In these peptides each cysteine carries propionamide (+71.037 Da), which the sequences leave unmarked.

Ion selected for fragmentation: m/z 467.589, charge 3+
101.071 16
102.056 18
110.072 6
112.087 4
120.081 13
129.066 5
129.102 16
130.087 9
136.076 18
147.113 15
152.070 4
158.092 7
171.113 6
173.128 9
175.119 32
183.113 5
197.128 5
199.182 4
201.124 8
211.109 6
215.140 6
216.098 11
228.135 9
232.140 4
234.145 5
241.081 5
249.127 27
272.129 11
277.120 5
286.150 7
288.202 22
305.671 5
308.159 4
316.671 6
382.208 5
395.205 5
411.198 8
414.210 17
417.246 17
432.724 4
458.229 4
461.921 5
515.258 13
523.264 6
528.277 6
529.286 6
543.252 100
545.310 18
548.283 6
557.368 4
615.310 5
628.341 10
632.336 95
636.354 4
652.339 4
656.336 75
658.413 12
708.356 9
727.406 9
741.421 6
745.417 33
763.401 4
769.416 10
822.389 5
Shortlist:
1. REQELLSQELR	confident
Elemental formula: C58H101N19O21 | Monoisotopic mass: 1399.7419 Da | Explained intensity: 66% | Cleavages seen: 8 of 10 | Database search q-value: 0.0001 | Source protein: Hydroxyproline dehydrogenase (PRODH2, A6QQ74) | Location: 438-448 | Protein's organism: Bos taurus | Observed mass: 1399.745 Da
Fragment ions: [(101.071, "Q immonium"), (102.056, "E immonium"), (112.087, "R-NH3 immonium"), (158.092, "y1-NH3"), (173.128, "int. LS-CO"), (175.119, "y1"), (183.113, "int. LS-H2O"), (201.124, "int. LS"), (216.098, "int. SQ"), (272.129, "b4++"), (286.150, "b2"), (288.202, "y2"), (308.159, "y5-NH3++"), (316.671, "y5++"), (414.210, "b3"), (417.246, "y3"), (515.258, "a4"), (528.277, "y4-NH3"), (543.252, "b4"), (615.310, "y5-NH3"), (628.341, "a5"), (632.336, "y5"), (656.336, "b5"), (727.406, "y6-H2O"), (741.421, "a6"), (745.417, "y6"), (769.416, "b6")]

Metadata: This sample is of Bos taurus origin. The digesting enzyme was trypsin. Instrument used: Q Exactive HF.